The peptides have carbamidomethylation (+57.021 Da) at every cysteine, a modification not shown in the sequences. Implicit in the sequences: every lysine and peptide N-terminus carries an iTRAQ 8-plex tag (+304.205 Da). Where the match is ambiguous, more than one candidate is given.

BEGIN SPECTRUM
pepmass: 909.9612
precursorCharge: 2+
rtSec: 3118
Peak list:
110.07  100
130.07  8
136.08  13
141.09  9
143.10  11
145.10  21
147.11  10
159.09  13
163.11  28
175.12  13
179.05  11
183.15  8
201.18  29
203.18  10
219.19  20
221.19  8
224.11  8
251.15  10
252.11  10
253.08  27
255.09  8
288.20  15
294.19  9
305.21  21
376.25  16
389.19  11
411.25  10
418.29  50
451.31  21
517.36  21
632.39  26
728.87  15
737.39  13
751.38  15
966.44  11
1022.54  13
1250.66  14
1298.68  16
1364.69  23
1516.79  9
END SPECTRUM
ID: LVDFENLDNHIDA
How sure: 99%
Molecular formula: C73[13C]7H123N20[15N]O27
Theoretical neutral mass: 1817.9102 Da
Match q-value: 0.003
Protein match: Oxidoreductase HTATIP2 (C7M84_010291, A0A423T4U2)
Taxon: Penaeus vannamei
Order not shown by the fragments: F4-N6, L7-D8, I11-A13
Annotated peaks: immonium H 110.07; b1+ 418.29; b3+ 632.39; b9+ 1364.69; b2+ 517.36; b10++ 751.38; b8+ 1250.66; b6+ 1022.54

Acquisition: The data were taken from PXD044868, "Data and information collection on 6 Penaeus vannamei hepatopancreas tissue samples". In terms of species, the sample is from Penaeus vannamei. Sample details: material: hepatopancreas; treatment: white spot syndrome virus infection; time: 12 h post infection. Protease for the digest: trypsin. What were the spectra measured on? Q Exactive HF.